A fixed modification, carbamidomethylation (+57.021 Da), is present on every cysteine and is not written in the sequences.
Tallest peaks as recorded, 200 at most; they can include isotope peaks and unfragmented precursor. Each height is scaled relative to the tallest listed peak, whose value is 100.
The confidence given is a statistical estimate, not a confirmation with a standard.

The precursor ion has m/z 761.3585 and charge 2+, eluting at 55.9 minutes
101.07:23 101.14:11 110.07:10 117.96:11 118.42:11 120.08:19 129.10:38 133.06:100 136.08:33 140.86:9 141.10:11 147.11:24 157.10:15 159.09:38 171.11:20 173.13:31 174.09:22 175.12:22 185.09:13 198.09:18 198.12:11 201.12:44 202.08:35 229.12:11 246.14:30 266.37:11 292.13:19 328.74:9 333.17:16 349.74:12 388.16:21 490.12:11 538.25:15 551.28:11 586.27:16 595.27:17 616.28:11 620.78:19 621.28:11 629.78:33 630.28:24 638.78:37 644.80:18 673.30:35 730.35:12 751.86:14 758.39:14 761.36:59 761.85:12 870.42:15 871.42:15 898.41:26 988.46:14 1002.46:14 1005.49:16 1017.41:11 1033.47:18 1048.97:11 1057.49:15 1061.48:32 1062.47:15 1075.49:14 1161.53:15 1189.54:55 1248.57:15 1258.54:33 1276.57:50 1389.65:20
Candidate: NSWERPQYQSLN
Confidence: 0.99
Modified residues: none
Elemental formula: C66H96N20O22
Calculated monoisotopic mass: 1520.7008 Da
Cleavages seen: 9 of 11
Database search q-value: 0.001
From protein: Xyloglucan endotransglucosylase/hydrolase (AXG93_700s1030, A0A176WQ26)
Location: 234-245
Protein's organism: Marchantia polymorpha
Specificity: one end was not made by the enzyme
Residues the ladder does not order: N1-S2, P6-Q7
Marked peaks:
101.07 imm. Q
133.06 y1
136.08 imm. Y
159.09 imm. W
173.13 int(SL-28)
174.09 a2
201.12 int(SL)
202.08 b2
229.12 y2-17
246.14 y2
292.13 int(QY)
333.17 y3
388.16 b3
586.27 b9-18^2
595.27 b9^2
629.78 b10-18^2
630.28 b10-18^2 M+1
638.78 b10^2
673.30 b5
761.36 precursor^2
761.85 precursor^2 M+1
870.42 a7
871.42 a7 M+1
898.41 b7
1005.49 y8
1061.48 b8
1161.53 a9
1189.54 b9
1248.57 a10
1258.54 b10-18
1276.57 b10
1389.65 b11

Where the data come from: Sampled organism(s): Marchantia polymorpha. Enzyme used for proteolysis: trypsin. Fragmentation by HCD; spectra measured on Q Exactive Plus.